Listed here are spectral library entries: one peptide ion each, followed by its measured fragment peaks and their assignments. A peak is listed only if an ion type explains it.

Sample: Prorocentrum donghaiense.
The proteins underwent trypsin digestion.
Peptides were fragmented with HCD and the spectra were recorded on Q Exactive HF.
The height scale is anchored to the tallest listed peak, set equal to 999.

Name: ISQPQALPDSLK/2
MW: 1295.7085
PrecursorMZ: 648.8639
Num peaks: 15
101.071 999 Q immonium
129.102 183 y1-H2O
130.086 133 y1-NH3
147.112 254 y1
173.129 120 a2
183.112 64 b2-H2O
260.197 60 y2
297.155 166 int(PQA)
311.171 208 b3-H2O
347.229 106 y3
410.239 65 int(PQAL)
559.308 586 y5
672.392 69 y6
743.424 214 y7
968.538 610 y9
Conf.: 99%